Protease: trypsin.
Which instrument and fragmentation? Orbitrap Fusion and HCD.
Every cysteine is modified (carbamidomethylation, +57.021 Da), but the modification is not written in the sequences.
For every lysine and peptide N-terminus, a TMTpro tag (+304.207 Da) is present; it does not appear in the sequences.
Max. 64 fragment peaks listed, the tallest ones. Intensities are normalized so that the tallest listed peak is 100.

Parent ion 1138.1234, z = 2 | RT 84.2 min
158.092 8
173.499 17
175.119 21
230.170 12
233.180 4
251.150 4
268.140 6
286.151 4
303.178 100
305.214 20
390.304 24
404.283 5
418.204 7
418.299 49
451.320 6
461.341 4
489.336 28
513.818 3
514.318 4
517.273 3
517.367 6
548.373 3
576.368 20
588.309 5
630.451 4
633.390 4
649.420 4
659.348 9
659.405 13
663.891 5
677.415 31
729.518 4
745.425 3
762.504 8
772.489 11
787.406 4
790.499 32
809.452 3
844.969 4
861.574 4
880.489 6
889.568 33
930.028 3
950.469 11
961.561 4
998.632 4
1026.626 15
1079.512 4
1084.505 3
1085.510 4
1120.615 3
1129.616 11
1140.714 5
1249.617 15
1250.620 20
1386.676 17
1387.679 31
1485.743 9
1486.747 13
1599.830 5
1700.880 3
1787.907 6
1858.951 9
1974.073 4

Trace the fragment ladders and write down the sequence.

The neutral mass is 2274.232 Da for the 2+ precursor at m/z 1138.1234.

y series | from C-terminus | start H2O + H+ (19.018):
y1 175.119: +156.101 = R
y(n) 303.178: +128.059 = a gap that may be Q, or A + G (this step gives no order)
y(n) 418.204: +115.026 = D
y(n) 517.273: +99.069 = V
y(n) 588.309: +71.036 = A
y(n) 659.348: +71.039 = A
y(n) 787.406: +128.058 = Q
y(n) 950.469: +163.063 = Y
y(n) 1079.512: +129.043 = E
y(n) 1249.617: +170.105 = a gap that may be A + V, or G + L/I (this step gives no order)
y(n) 1386.676: +137.059 = H
y(n) 1485.743: +99.067 = V
The last y ion falls 789.50 short of MH+, which corresponds to a gap, left open

From a start of one proton (1.007), the b ions read from the N-terminal end:
b1 418.299: +417.292 = L/I with the terminal +304.21
b2 489.336: +71.037 = A
b3 576.368: +87.032 = S
b4 677.415: +101.047 = T
b5 790.499: +113.084 = L/I
b6 889.568: +99.069 = V
b7 1026.626: +137.058 = H

Together the steps give LASTLVH[170.105 Da]EYQAAVD[128.059 Da]R, with each open stretch written as its mass. Read L as L or I.

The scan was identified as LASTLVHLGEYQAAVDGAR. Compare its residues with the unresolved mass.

170.105 Da is LG, whose residues add up to 170.106.
128.059 Da is GA, whose residues add up to 128.059.
Whole peptide: calculated 2274.229 Da, measured 2274.232.

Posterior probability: 0.99
Peak identities:
158.092  y1-NH3
175.119  y1
251.150  HL internal
286.151  y3-NH3
303.178  y3
305.214  whole tag
390.304  a1
418.204  y4
418.299  b1
461.341  a2
489.336  b2
517.273  y5
548.373  a3
576.368  b3
588.309  y6
649.420  a4
659.348  y7
659.405  b4-H2O
677.415  b4
762.504  a5
772.489  b5-H2O
787.406  y8
790.499  b5
861.574  a6
889.568  b6
950.469  y9
998.632  a7
1026.626  b7
1079.512  y10
1129.616  precursor-NH3++
1249.617  y12
1250.620  y12 isotope
1386.676  y13
1485.743  y14
1486.747  y14 isotope